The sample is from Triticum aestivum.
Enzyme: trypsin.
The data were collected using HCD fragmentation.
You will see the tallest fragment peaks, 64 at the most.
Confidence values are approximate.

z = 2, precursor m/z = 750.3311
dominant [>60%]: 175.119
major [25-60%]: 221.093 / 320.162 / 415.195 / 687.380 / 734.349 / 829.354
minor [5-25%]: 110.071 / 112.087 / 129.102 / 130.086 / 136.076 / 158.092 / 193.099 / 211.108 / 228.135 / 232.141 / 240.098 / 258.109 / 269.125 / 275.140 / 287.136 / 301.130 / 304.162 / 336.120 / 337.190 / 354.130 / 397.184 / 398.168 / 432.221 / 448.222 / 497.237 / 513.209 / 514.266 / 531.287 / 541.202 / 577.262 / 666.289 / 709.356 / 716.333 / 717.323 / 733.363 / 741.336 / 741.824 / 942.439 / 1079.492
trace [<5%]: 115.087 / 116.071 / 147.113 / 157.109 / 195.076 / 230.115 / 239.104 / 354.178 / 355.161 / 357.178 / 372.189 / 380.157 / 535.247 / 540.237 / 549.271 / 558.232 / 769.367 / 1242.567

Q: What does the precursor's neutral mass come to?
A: M = (m/z − 1.00728) × 2 = 1498.648 Da.

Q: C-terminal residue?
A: It is arginine (R).

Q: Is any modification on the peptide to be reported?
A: No, nothing to report.

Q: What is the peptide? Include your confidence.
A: QEYHIYMTSDGR
Reliability: 0.99

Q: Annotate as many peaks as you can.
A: {"immonium H": 110.071, "immonium R-NH3": 112.087, "immonium Y": 136.076, "y1-H2O": 157.109, "y1-NH3": 158.092, "y1": 175.119, "a2": 230.115, "y2": 232.141, "b2-H2O": 240.098, "b2": 258.109, "y5": 535.247, "b4-NH3": 541.202, "b4": 558.232, "y6": 666.289, "precursor-H2O²⁺": 741.336, "precursor-NH3²⁺": 741.824, "y7": 829.354, "y8": 942.439, "y9": 1079.492, "y10": 1242.567}

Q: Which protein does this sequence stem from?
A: Aspartate aminotransferase (LOC100136994, A0A9R1FM13), residues 417 to 428 (not unique: other genes encoding it, 4).

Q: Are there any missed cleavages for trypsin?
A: None present.